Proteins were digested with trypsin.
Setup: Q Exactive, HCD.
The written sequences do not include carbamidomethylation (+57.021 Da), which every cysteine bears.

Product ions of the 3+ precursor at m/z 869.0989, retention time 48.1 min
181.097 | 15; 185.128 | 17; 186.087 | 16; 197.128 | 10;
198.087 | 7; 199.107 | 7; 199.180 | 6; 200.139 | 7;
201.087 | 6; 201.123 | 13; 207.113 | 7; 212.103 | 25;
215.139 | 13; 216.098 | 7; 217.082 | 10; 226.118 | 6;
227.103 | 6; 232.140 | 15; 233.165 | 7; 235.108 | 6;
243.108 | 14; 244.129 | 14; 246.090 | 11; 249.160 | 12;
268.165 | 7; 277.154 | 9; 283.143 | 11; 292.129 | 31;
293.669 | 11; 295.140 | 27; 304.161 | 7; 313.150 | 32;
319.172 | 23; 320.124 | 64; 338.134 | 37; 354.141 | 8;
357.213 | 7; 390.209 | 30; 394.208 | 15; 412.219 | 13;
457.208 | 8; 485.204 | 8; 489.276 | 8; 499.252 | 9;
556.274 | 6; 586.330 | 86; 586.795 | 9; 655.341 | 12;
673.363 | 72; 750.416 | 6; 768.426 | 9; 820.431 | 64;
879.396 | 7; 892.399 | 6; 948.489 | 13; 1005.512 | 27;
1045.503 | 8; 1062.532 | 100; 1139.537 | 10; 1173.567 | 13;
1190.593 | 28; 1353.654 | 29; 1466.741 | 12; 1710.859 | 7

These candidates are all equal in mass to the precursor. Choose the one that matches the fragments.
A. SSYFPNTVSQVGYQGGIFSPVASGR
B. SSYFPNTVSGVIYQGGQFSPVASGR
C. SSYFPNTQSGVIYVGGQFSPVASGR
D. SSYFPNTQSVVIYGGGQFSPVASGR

Choice B (SSYFPNTVSGVIYQGGQFSPVASGR). Count the b and y ions that match: 10 for A, 17 for B, 13 for C and 13 for D.

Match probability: 0.99
What each peak is: 186.09 = int QG; 197.13 = int PV; 198.09 = int NT-H2O; 201.12 = int TV; 207.11 = int FS-CO; 212.10 = int PN; 216.10 = int NT; 226.12 = int VSG-H2O; 232.14 = y2; 235.11 = int FS; 243.11 = int QGG; 244.13 = int VSG; 249.16 = int IY-CO; 268.17 = int PVA; 277.15 = int IY; 292.13 = int YQ; 293.67 = y6^2+; 295.14 = int PNT-H2O; 313.15 = int PNT; 319.17 = y3; 320.12 = b3-H2O; 338.13 = b3; 357.21 = int SGVI; 390.21 = y4; 412.22 = int PNTV; 457.21 = a4; 485.20 = b4; 489.28 = y5; 499.25 = int PNTVS; 556.27 = int PNTVSG; 586.33 = y6; 586.80 = y12-H2O^2+; 673.36 = y7; 820.43 = y8; 948.49 = y9; 1005.51 = y10; 1045.50 = y11-NH3; 1062.53 = y11; 1139.54 = b11; 1173.57 = y12-NH3; 1190.59 = y12; 1353.65 = y13; 1466.74 = y14